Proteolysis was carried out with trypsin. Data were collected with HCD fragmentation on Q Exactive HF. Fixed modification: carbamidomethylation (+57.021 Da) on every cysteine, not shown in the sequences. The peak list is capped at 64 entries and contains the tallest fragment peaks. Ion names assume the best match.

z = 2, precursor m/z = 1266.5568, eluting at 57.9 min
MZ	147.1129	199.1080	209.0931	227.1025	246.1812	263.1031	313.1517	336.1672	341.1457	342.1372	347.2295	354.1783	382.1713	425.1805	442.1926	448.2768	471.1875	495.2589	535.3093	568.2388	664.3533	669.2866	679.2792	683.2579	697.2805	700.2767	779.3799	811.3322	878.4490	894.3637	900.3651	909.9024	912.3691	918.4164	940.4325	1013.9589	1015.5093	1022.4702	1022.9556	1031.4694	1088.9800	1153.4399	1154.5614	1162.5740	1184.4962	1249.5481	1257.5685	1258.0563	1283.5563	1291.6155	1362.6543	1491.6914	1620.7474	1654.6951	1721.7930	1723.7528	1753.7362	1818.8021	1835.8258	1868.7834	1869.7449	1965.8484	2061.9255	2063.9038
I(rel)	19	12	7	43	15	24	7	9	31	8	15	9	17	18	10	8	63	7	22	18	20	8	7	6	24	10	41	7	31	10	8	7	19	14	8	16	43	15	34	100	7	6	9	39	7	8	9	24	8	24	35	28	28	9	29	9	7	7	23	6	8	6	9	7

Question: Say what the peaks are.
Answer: y1 +K (147.11); y2 +V (246.18); y3 +T (347.23); y4 +T (448.28); y5 +S (535.31); y6 +E (664.35); y7 +D (779.38); y8 +V (878.45); y9 +H (1015.51); y10 +F (1162.57); y11 +E (1291.62); y12 +A (1362.65); y13 +E (1491.69); y14 +E (1620.75); y15 +T (1721.79); y16 +N (1835.83); y16(2+) (918.42); y18 +PE (2061.93); y18(2+) (1031.47); y19(2+) +D (1088.98); b2 +(-17.03)-QP (209.09); b4 +FD (471.19); b5 +P (568.24); b6 +E (697.28); b7 +N (811.33); b8 +T (912.37); b15 (1753.74); b16 +D (1868.78); y16-NH3 (1818.80); y16-NH3(2+) (909.90); y18-H2O(2+) (1022.47); y18-NH3(2+) (1022.96); b6-H2O (679.28); b8-H2O (894.36); b10-NH3 (1153.44); b21-H2O(2+) (1184.50); a6 (669.29); precursor-H2O(2+) (1257.57); precursor-NH3(2+) (1258.06); internal PE-CO (199.11); internal PE (227.10); internal FD (263.10); internal PEN (341.15); internal PENT (442.19); internal PENTEE (700.28)

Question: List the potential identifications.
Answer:
* (-17.03)-QPFDPENTEEAEFHVDESTTVK (confidence 99%)

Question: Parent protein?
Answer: Alpha-1-antitrypsin 1-4 (Serpina1d, Q00897), residues 214 to 235.